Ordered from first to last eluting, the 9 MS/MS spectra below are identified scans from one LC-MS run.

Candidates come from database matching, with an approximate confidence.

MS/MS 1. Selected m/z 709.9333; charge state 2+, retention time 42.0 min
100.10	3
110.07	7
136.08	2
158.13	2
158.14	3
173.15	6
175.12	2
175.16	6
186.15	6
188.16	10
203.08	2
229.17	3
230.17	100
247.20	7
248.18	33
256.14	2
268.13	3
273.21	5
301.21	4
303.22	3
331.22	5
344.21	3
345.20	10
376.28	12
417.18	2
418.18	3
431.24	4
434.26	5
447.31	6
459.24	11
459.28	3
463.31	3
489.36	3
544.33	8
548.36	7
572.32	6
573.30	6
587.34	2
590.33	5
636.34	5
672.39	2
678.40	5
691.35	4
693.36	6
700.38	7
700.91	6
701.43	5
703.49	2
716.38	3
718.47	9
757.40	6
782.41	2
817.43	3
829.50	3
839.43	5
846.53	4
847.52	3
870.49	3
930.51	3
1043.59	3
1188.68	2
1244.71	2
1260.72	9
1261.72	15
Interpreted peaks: y1 +K[TMT6plex] = 376.28, y2 +L = 489.36, y4 +TL = 703.49, b1 +[TMT6plex]-T = 331.22, b2 +Q = 459.28, b3 +Q = 587.34, b4 +E = 716.38, b5 +T = 817.43, b6 +L = 930.51, b7 +L = 1043.59, a1 = 303.22, precursor-NH3^2+ = 701.43, cleaved tag = 230.17
Candidate sequences:
#1 [TMT6plex]-TQQETLLK[TMT6plex] (prob. 90%)
PTMs: a TMT 6/10/11-plex tag on the N-terminus and a TMT 6/10/11-plex tag on K8
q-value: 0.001
Protein match: 26S proteasome non-ATPase regulatory subunit 2 (PSMD2, I3JXE6)

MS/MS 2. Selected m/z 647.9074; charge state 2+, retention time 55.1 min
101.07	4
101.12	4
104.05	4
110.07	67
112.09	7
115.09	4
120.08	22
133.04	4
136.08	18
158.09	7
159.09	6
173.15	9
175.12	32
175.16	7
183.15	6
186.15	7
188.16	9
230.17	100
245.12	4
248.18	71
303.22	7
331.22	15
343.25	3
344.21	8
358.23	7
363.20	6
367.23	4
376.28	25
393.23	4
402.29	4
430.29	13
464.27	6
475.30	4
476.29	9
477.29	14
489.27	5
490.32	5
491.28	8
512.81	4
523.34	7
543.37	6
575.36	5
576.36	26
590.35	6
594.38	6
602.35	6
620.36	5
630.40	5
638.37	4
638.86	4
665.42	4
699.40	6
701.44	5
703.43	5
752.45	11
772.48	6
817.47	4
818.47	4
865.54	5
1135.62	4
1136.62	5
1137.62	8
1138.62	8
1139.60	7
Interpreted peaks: y1 +K[TMT6plex] = 376.28, y2 +F = 523.34, y3 +A = 594.38, y4 +A = 665.42, y5 +S = 752.45, y6 +I = 865.54, b1 +[TMT6plex]-T = 331.22, b2 +V = 430.29, b3 +I = 543.37, b4 +S = 630.40, b5 +A = 701.44, b6 +A = 772.48, a1 = 303.22, a2 = 402.29, immonium F = 120.08, cleaved tag = 230.17
Candidate sequences:
#1 [TMT6plex]-TVISAAFK[TMT6plex] (prob. 99%)
PTMs: a TMT 6/10/11-plex tag on the N-terminus and a TMT 6/10/11-plex tag on K8
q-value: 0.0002
Protein match: Thyroid hormone receptor associated protein 3b (thrap3b, I3K7V9)

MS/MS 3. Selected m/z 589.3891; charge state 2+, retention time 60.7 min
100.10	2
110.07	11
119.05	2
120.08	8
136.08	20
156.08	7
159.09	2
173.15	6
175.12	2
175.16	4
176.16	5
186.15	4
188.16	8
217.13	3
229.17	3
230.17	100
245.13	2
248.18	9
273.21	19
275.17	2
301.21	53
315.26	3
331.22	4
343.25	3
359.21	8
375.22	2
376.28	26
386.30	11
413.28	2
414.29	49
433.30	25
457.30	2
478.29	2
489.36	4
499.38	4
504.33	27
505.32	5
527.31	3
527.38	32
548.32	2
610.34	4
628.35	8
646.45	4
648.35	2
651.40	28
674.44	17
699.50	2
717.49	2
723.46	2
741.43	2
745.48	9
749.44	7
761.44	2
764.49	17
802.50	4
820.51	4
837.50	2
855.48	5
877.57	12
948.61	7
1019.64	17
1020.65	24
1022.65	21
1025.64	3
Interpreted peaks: y1 +K[TMT6plex] = 376.28, y2 +G = 433.30, y3 +A = 504.33, y4 +F = 651.40, y5 +L = 764.49, y6 +L = 877.57, b1 +[TMT6plex]-A = 301.21, b2 +L = 414.29, b3 +L = 527.38, b4 +F = 674.44, b5 +A = 745.48, b6 +G = 802.50, a1 = 273.21, a2 = 386.30, a3 = 499.38, a4 = 646.45, a5 = 717.49, immonium F = 120.08, cleaved tag = 230.17
Candidate sequences:
#1 [TMT6plex]-ALLFAGK[TMT6plex] (prob. 99%)
PTMs: a TMT 6/10/11-plex tag on the N-terminus and a TMT 6/10/11-plex tag on K7
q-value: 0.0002
Protein match: Asparagine--tRNA ligase, cytoplasmic (NARS1, A0A669D8Y3)

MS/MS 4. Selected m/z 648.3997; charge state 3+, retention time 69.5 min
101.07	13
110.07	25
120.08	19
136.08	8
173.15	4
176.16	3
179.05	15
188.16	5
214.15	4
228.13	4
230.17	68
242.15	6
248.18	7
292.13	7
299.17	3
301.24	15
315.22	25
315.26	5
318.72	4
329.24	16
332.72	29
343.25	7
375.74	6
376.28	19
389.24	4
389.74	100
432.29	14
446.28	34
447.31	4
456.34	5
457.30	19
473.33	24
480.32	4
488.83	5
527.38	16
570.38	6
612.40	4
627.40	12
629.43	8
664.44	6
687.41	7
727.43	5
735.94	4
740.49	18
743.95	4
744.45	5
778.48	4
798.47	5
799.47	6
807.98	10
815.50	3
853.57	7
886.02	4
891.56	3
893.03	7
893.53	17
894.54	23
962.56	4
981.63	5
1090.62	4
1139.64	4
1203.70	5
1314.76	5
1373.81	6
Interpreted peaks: y1 +K[TMT6plex] = 376.28, y2 +P = 473.33, y3 +R = 629.43, y3^2+ = 315.22, y4 +D = 744.45, y5 +A = 815.50, y6 +F = 962.56, y7 +Q = 1090.62, y8 +L = 1203.70, y10 +GL = 1373.81, y10^2+ = 687.41, y11^2+ +I = 743.95, y12^2+ +Q = 807.98, b1 +[TMT6plex]-V = 329.24, b2 +Q = 457.30, b3 +I = 570.38, b4 +G = 627.40, b5 +L = 740.49, b6 +L = 853.57, b7 +Q = 981.63, b10 +FAD = 1314.76, b11^2+ +R = 735.94, y3-NH3 = 612.40, y4-NH3 = 727.43, y5-NH3 = 798.47, y12-NH3^2+ = 799.47, a1 = 301.24, internal-QIG = 299.17, immonium Q = 101.07, immonium F = 120.08, cleaved tag = 230.17
Candidate sequences:
#1 [TMT6plex]-VQIGLLQFADRPK[TMT6plex] (prob. 99%)
PTMs: a TMT 6/10/11-plex tag on the N-terminus and a TMT 6/10/11-plex tag on K13
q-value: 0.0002
Protein match: Collagen type VI alpha 3 chain (COL6A3, A0A669BIT2)

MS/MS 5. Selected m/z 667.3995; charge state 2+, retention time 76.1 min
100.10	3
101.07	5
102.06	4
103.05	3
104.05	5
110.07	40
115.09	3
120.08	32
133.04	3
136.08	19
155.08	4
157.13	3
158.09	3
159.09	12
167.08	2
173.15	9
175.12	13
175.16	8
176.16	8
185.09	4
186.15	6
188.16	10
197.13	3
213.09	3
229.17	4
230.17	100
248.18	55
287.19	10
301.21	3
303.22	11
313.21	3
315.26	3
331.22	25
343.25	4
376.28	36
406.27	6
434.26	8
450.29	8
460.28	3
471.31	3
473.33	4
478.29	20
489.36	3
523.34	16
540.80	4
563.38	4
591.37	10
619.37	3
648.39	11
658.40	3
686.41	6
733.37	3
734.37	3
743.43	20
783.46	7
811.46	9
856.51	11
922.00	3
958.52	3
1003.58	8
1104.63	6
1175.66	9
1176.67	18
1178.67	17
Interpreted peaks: y1 +K[TMT6plex] = 376.28, y2 +F = 523.34, y3 +Y = 686.41, y4 +G = 743.43, y5 +L = 856.51, y6 +F = 1003.58, b1 +[TMT6plex]-T = 331.22, b2 +F = 478.29, b3 +L = 591.37, b4 +G = 648.39, b5 +Y = 811.46, b6 +F = 958.52, b2-H2O = 460.28, a1 = 303.22, a2 = 450.29, a3 = 563.38, a5 = 783.46, precursor-H2O^2+ = 658.40, immonium F = 120.08, immonium Y = 136.08, cleaved tag = 230.17
Candidate sequences:
#1 [TMT6plex]-TFLGYFK[TMT6plex] (prob. 99%)
PTMs: a TMT 6/10/11-plex tag on the N-terminus and a TMT 6/10/11-plex tag on K7
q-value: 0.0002

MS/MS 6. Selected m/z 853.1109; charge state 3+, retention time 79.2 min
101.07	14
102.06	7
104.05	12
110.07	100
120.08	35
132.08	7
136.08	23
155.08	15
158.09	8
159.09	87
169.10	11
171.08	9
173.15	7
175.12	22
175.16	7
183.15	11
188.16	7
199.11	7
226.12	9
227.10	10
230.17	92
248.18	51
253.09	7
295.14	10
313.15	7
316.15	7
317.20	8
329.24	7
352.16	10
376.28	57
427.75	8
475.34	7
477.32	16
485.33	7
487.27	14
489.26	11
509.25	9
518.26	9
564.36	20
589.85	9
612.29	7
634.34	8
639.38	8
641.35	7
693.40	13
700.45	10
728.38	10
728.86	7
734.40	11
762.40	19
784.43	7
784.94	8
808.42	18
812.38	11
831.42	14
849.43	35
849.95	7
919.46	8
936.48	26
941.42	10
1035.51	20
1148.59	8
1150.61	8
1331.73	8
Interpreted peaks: y1 +K[TMT6plex] = 376.28, y2 +T = 477.32, y3 +S = 564.36, y4 +E = 693.40, y5 +D = 808.42, y6 +Q = 936.48, y8 +TI = 1150.61, b2 +[TMT6plex]-QE = 487.27, b3 +F = 634.34, b4 +Q = 762.40, b5 +S = 849.43, b6 +W = 1035.51, b7 +L = 1148.59, y6-NH3 = 919.46, b5-H2O = 831.42, immonium Q = 101.07, immonium E = 102.06, immonium F = 120.08, immonium W = 159.09, cleaved tag = 230.17
Candidate sequences:
#1 [TMT6plex]-QEFQSWLSTATIQDESTK[TMT6plex] (prob. 99%)
PTMs: a TMT 6/10/11-plex tag on the N-terminus and a TMT 6/10/11-plex tag on K18
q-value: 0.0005
Protein match: ArfGAP with RhoGAP domain, ankyrin repeat and PH domain 1 (ARAP1, I3KIW9)

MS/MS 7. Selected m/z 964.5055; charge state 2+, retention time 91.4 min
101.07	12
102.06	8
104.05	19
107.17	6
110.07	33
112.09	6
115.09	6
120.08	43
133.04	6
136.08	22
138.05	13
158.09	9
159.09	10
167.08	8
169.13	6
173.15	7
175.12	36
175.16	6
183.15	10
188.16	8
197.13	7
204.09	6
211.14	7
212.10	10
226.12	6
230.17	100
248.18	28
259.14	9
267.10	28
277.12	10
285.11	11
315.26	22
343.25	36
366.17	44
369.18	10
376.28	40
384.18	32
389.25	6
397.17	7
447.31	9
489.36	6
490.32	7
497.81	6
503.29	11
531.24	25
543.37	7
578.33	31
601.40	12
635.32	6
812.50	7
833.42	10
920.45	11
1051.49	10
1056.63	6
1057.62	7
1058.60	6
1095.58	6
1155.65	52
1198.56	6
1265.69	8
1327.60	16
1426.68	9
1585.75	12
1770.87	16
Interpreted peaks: y1 +R = 175.12, y3 +LT = 389.25, y5 +VI = 601.40, y9 = 1095.58, y11 +GL = 1265.69, y13 +C[Carbamidomethyl]C[Carbamidomethyl] = 1585.75, b1 +[TMT6plex]-L = 343.25, b2 +C[Carbamidomethyl] = 503.29, b5 +C[Carbamidomethyl]GL = 833.42, b6 +S = 920.45, b7 +M = 1051.49, b8 +F = 1198.56, b9 +E = 1327.60, b10 +V = 1426.68, y1-NH3 = 158.09, y2-NH3 = 259.14, a1 = 315.26, a3 = 635.32, immonium E = 102.06, immonium M = 104.05, immonium R-NH3 = 112.09, immonium F = 120.08, immonium C(cam) = 133.04, cleaved tag = 230.17
Candidate sequences:
#1 [TMT6plex]-LC[Carbamidomethyl]C[Carbamidomethyl]GLSMFEVILTR (prob. 99%)
PTMs: a TMT 6/10/11-plex tag on the N-terminus, carbamidomethylation on C2 and carbamidomethylation on C3
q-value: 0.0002

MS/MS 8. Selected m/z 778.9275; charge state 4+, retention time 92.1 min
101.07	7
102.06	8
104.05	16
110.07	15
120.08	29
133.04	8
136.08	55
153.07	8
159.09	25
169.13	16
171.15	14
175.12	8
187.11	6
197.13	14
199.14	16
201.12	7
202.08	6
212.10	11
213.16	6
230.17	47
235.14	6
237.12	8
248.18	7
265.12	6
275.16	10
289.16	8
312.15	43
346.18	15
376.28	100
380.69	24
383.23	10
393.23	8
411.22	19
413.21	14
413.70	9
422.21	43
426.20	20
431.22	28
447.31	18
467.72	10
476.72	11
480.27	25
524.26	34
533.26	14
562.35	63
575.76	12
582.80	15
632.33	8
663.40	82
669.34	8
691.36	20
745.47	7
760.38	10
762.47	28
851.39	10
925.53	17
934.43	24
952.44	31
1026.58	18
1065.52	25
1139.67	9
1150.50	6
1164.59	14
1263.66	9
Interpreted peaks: y1 +K[TMT6plex] = 376.28, y2 +W = 562.35, y3 +T = 663.40, y4 +V = 762.47, y5 +Y = 925.53, y6 +T = 1026.58, y7 +L = 1139.67, b1 +[TMT6plex]-Y = 393.23, b2 +S = 480.27, b4 +PN = 691.36, b5 +C[Carbamidomethyl] = 851.39, b6 +T = 952.44, b7 +I = 1065.52, b8 +V = 1164.59, b9 +V = 1263.66, b6-H2O = 934.43, internal-PV-CO = 169.13, internal-VV-CO = 171.15, internal-VS = 187.11, internal-PV = 197.13, internal-VV = 199.14, internal-VT = 201.12, internal-SN = 202.08, internal-PN = 212.10, internal-IV = 213.16, internal-TY-CO = 237.12, internal-TY = 265.12, internal-PVD = 312.15, internal-PVDV = 411.22, internal-NPVD = 426.20, immonium C(cam) = 133.04, immonium Y = 136.08, immonium W = 159.09, cleaved tag = 230.17
Candidate sequences:
#1 [TMT6plex]-YSPNC[Carbamidomethyl]TIVVVSNPVDVLTYVTWK[TMT6plex] (prob. 99%)
PTMs: a TMT 6/10/11-plex tag on the N-terminus, carbamidomethylation on C5 and a TMT 6/10/11-plex tag on K23
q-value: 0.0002
Protein match: L-lactate dehydrogenase (LDHB, I3JPS3)

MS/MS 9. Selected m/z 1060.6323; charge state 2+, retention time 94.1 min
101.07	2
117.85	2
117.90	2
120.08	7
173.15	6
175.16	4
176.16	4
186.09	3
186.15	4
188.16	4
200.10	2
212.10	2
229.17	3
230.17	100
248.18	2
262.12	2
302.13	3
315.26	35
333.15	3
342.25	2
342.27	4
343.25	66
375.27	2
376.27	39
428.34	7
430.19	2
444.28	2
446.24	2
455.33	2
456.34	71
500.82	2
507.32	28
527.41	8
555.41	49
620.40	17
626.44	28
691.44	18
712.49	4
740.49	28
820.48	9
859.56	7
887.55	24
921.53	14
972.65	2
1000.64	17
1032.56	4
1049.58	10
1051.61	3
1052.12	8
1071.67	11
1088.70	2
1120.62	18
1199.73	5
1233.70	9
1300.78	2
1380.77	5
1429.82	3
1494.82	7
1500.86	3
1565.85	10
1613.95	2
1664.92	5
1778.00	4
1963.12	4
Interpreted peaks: y1 +K[TMT6plex] = 376.27, y2 +M = 507.32, y3 +L = 620.40, y4 +A = 691.44, y5 +E = 820.48, y6 +T = 921.53, y7 +Q = 1049.58, y8 +A = 1120.62, y9 +L = 1233.70, y10 +F = 1380.77, y11 +N = 1494.82, y12 +A = 1565.85, y13 +V = 1664.92, y14 +L = 1778.00, b1 +[TMT6plex]-I = 343.25, b2 +L = 456.34, b3 +V = 555.41, b4 +A = 626.44, b5 +N = 740.49, b6 +F = 887.55, b7 +L = 1000.64, b8 +A = 1071.67, b9 +Q = 1199.73, b10 +T = 1300.78, b11 +E = 1429.82, b12 +A = 1500.86, b13 +L = 1613.95, y7-NH3 = 1032.56, a1 = 315.26, a2 = 428.34, a3 = 527.41, a5 = 712.49, a6 = 859.56, a7 = 972.65, precursor-NH3^2+ = 1052.12, internal-AN = 186.09, internal-AQ = 200.10, internal-NF = 262.12, internal-TEA = 302.13, internal-ANF = 333.15, internal-AQTE = 430.19, internal-ANFL = 446.24, immonium Q = 101.07, immonium F = 120.08, cleaved tag = 230.17
Candidate sequences:
#1 [TMT6plex]-ILVANFLAQTEALMK[TMT6plex] (prob. 99%)
PTMs: a TMT 6/10/11-plex tag on the N-terminus and a TMT 6/10/11-plex tag on K15
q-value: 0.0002
Protein match: Glucose-6-phosphate isomerase (GPI, I3KPD3)

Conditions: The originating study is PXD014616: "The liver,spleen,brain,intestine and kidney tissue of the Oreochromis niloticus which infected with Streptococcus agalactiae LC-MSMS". Sample from Oreochromis niloticus niloticus. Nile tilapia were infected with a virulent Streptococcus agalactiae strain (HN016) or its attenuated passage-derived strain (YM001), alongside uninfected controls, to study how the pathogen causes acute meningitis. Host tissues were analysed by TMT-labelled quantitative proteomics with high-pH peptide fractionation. Conditions of this sample: fraction: 10. Protease for the digest: trypsin. Acquired on Q Exactive with HCD.